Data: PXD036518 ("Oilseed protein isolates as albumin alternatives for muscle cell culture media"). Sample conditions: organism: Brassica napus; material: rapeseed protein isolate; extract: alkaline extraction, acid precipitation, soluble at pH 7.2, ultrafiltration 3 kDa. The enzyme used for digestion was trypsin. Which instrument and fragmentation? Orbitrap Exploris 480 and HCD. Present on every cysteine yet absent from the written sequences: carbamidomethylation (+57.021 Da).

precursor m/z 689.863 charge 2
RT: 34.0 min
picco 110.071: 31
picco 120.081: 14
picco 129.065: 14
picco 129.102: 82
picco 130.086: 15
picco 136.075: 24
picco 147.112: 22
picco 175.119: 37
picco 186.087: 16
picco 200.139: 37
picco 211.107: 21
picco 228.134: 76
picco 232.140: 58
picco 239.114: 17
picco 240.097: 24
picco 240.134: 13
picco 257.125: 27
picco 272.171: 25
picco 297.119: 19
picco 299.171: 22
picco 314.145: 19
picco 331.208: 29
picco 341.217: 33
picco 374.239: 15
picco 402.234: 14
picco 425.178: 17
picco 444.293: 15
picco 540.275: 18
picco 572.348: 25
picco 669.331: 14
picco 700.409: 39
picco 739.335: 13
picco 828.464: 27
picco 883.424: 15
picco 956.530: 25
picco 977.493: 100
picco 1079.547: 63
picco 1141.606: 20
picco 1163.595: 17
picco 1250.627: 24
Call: KSSVPEQLEYAK
Confidence: highly likely
PTMs: none | Formula: C61H99N15O21 | Theoretical neutral mass: 1377.7140 Da | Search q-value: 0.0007 | Precursor neutral mass: 1377.711 Da
Labelled peaks: 147.112 [y1], 977.493 [y8], 1163.595 [y10], 1250.627 [y11], 402.234 [b4], 129.102 [y1-H2O], 130.086 [y1-NH3], 200.139 [y2-H2O], 374.239 [a4], 136.075 [imm(Y)]
Likely interfering peptide: VQQQGQMQGQQQQQIVGR [z=3] - 175.119 [y1], 228.134 [b2], 232.140 [y2], 331.208 [y3], 444.293 [y4], 572.348 [y5], 669.331 [b6], 700.409 [y6], 828.464 [y7], 956.530 [y8], 1141.606 [y10]